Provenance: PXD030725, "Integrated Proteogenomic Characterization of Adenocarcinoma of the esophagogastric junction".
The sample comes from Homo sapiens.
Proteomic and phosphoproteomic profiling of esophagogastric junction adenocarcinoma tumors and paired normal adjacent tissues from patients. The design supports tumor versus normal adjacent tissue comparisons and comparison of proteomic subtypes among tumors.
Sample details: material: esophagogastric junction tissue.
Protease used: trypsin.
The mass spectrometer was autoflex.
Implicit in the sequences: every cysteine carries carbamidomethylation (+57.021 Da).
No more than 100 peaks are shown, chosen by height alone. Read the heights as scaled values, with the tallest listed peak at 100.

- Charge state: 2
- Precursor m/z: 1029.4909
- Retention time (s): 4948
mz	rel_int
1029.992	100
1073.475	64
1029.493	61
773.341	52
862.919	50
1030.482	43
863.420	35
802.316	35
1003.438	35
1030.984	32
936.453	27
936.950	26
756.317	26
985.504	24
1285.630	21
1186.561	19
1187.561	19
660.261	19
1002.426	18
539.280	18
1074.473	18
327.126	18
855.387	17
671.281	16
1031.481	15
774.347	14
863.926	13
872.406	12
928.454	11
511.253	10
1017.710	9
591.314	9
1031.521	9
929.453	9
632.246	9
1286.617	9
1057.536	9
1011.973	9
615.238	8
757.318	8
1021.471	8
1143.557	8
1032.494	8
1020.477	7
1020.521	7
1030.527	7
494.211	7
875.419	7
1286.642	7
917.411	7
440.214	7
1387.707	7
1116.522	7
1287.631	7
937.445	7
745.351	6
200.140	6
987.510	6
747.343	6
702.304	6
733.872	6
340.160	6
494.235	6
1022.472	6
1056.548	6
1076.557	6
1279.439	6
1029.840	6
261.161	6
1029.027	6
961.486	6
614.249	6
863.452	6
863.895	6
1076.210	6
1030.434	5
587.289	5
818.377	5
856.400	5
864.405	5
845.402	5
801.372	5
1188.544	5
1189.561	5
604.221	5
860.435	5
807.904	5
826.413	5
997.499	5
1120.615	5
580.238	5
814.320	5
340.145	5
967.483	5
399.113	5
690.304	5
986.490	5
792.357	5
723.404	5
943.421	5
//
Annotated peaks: 261.16 = y2+ +NK, 511.25 = y4+ +SY, 671.28 = y5+ +C, 802.32 = y6+ +M, 1002.43 = y8+ +SI, 1073.48 = y9+ +A, 1186.56 = y10+ +I, 1285.63 = y11+ +V, 862.92 = y15++, 936.45 = y16++ +F, 660.26 = b6+, 773.34 = b7+ +I, 872.41 = b8+ +V, 985.50 = b9+ +I, 1056.55 = b10+ +A, 1143.56 = b11+ +S, 1387.71 = b13+ +IM, 756.32 = b7-NH3+, 855.39 = b8-NH3+, 967.48 = b9-H2O+, 745.35 = a7+, 1020.48 = p-H2O++, 1029.49 = p++, 440.21 = int. PDNI, 539.28 = int. PDNIV, 757.32 = b7-NH3+ isotope, 774.35 = b7+ isotope, 863.42 = y15++ isotope, 863.93 = y15++ 2nd isotope, 936.95 = y16++ isotope, 937.45 = y16++ 2nd isotope, 1029.99 = p++ isotope, 1074.47 = y9+ isotope, 1187.56 = y10+ isotope, 1286.64 = y11+ isotope
Candidates, best first: {"ADFPDNIVIASIMCSYNK": "firm"}
Modified residues: only the fixed ones
Precursor error: +3.6 ppm
Backbone bonds with an ion: 12 of 17
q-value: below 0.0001
Protein's organism: Homo sapiens
Order not shown by the fragments: A1-D2, P4-N6, S15-Y16, N17-K18